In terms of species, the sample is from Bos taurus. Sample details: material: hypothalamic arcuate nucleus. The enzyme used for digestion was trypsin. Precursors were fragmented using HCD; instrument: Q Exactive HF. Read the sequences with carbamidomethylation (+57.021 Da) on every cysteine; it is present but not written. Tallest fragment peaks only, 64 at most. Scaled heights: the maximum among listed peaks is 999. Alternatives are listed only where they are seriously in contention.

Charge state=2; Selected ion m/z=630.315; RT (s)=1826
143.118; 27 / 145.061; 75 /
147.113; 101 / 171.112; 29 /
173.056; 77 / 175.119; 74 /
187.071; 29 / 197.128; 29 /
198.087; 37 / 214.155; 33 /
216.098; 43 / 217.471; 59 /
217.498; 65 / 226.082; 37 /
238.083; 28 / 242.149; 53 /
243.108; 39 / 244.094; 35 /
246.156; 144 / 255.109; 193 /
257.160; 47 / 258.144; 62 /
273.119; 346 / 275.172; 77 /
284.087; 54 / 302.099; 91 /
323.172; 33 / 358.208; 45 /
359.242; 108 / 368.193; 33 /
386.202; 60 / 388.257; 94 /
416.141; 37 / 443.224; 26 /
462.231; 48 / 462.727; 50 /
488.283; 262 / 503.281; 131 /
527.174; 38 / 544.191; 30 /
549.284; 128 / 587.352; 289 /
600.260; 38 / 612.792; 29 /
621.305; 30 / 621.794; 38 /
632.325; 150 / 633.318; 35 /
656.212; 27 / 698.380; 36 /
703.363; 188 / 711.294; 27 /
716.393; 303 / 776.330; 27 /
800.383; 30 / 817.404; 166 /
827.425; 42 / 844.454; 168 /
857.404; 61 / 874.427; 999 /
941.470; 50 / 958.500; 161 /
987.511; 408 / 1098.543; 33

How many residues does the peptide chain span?
Residues: 12.

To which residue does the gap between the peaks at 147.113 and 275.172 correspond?
The gap is 128.059, which matches glutamine (Q), residue mass 128.059.

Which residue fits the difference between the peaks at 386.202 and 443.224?
Delta = 57.022; match: glycine (G) (residue mass 57.021).

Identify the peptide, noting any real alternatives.
1. GSQLGNAEDLQK [99%]

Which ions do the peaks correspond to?
y1 at 147.113, y2 at 275.172, y3 at 388.257, y4 at 503.281, y5 at 632.325, y6 at 703.363, y7 at 817.404, y8 at 874.427, y9 at 987.511, b2 at 145.061, b3 at 273.119, b4 at 386.202, b5 at 443.224, y2-H2O at 257.160, y2-NH3 at 258.144, y7-NH3 at 800.383, y8-NH3 at 857.404, y10-NH3 at 1098.543, y10-H2O^2 at 549.284, b3-H2O at 255.109, b4-H2O at 368.193, a4 at 358.208, p-H2O^2 at 621.305, int(LG-CO) at 143.118, int(LG) at 171.112, int(SQ-H2O) at 198.087, int(QL-CO) at 214.155, int(SQ) at 216.098, int(QL) at 242.149, int(GNA) at 243.108

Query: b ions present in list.
b2, b3, b4 and b5.

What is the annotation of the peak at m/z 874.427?
At m/z 874.427 the ion is y8, which denotes the last 8 residues (GNAEDLQK), charge 1+.